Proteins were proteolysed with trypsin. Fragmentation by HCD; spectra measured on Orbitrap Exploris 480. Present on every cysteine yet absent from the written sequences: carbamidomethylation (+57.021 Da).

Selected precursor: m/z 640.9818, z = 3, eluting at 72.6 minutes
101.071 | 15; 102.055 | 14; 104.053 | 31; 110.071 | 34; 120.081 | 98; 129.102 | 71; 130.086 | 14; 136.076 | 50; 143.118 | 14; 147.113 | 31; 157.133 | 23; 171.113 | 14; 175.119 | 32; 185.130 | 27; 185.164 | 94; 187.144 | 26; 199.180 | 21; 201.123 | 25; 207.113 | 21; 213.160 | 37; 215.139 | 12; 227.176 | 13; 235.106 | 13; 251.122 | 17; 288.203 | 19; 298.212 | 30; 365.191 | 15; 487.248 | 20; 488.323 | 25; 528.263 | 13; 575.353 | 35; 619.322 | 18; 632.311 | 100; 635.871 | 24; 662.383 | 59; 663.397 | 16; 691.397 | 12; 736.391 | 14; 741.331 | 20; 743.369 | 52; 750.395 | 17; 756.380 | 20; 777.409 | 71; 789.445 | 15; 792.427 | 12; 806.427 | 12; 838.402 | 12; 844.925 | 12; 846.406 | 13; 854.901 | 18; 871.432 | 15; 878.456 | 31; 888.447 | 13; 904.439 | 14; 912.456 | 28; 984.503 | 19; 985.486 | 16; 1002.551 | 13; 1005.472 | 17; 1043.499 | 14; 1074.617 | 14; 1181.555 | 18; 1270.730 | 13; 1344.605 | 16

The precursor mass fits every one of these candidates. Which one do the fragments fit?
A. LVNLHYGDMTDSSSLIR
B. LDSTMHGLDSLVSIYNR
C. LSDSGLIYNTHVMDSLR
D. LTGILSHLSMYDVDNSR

A, LVNLHYGDMTDSSSLIR. Match counts for b and y ions: 15 for A, 2 for B, 4 for C and 3 for D.

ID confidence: 90%
Labelled peaks: 104.053 is Imm-M, 110.071 is Imm-H, 136.076 is Imm-Y, 175.119 is y1, 185.164 is a2, 213.160 is b2, 288.203 is y2, 365.191 is int NLH, 488.323 is y4, 575.353 is y5, 662.383 is y6, 741.331 is y13^2, 777.409 is y7, 854.901 is y15^2, 878.456 is y8, 904.439 is y16^2, 912.456 is b8, 1043.499 is b9, 1181.555 is y11, 1344.605 is y12